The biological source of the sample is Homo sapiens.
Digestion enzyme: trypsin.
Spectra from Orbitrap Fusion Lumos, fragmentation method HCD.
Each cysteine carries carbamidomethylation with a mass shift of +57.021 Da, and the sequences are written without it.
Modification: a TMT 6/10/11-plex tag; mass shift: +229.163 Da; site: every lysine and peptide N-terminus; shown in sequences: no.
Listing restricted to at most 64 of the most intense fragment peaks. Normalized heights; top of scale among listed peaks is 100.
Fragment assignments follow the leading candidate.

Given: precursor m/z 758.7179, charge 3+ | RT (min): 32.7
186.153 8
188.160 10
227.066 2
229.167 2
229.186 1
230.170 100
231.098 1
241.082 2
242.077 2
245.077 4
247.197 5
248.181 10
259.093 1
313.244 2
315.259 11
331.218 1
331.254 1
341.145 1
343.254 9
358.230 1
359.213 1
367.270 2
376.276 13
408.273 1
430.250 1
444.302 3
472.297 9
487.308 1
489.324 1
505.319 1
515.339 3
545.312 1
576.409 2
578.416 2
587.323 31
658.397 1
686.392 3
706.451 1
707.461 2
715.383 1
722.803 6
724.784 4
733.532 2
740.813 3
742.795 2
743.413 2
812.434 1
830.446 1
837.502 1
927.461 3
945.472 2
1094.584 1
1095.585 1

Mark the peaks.
y1 +K 376.276, y2 +K 733.532, y2^2 367.270, b1 +I 343.254, b2 +E 472.297, b3 +D 587.323, b4 +V 686.392, b5 +G 743.413, y4-H2O^2 487.308, b6-H3PO4 812.434, b7-H3PO4 927.461, a1 315.259, a2 444.302, a4 658.397, tag ion 230.170

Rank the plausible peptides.
1) IEDVGS(ph)DEEEEKK [firm, 99%]

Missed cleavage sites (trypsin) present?
n = 1; after K12.